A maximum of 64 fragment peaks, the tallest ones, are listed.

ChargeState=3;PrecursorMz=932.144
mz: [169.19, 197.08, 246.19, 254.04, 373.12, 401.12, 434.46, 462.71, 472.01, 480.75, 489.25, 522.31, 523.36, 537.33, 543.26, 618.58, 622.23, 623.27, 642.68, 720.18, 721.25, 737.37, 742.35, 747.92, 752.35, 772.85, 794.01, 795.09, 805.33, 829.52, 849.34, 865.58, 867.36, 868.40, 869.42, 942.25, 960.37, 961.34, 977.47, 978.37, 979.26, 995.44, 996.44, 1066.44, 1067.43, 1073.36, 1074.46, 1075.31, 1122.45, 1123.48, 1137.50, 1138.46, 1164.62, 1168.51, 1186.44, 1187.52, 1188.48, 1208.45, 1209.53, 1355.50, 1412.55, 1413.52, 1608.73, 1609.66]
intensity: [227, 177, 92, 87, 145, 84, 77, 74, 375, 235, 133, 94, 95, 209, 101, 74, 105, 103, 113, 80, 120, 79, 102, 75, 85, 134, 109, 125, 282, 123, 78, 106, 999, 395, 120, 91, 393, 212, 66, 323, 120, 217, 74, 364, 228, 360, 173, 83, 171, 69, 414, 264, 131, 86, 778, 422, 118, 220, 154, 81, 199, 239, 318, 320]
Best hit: VHTGDTTTM[Oxidation]ILPVGFAAAQPFTFEVK 99%
Formula: C128H196N30O38S | Calculated monoisotopic mass: 2793.4048 Da | Explained intensity: 73% | Backbone bonds with an ion: 14 of 25 | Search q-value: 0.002 | From protein: LPXTG-motif cell wall anchor domain protein (HMPREF0389_01336, D6GT98) | Location: 79-104 | Residues whose order the peaks leave open: V1-M9, P20-F21, F23-E24, V25-K26
Matched peaks: 246.19 -> y2, 434.46 -> y7^2, 480.75 -> b9^2, 522.31 -> y4, 537.33 -> b10^2, 623.27 -> y5, 642.68 -> b12^2, 720.18 -> b14^2, 752.35 -> y6-H2O, 794.01 -> b15^2, 805.33 -> y15^2, 829.52 -> b16^2, 849.34 -> y7-H2O, 867.36 -> y7, 868.40 -> y7+i, 942.25 -> b9-H2O, 960.37 -> b9, 961.34 -> b9+i, 977.47 -> y8-H2O, 978.37 -> y8-NH3, 979.26 -> y8-NH3+i, 995.44 -> y8, 996.44 -> y8+i, 1066.44 -> y9, 1067.43 -> y9+i, 1073.36 -> b10, 1074.46 -> b10+i, 1137.50 -> y10, 1138.46 -> y10+i, 1168.51 -> b11-H2O, 1186.44 -> b11, 1187.52 -> b11+i, 1208.45 -> y11, 1209.53 -> y11+i, 1355.50 -> y12, 1412.55 -> y13, 1608.73 -> y15, 1609.66 -> y15+i

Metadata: This one is from Filifactor alocis. Recorded for this sample: material: cells; medium: fastidious anaerobe agar; time: 3 days; extract: tryptic digest (PreOmics iST). Cleaved with trypsin. Spectra from Orbitrap Fusion, fragmentation method HCD. Expect fragment mass errors of up to 0.5 m/z.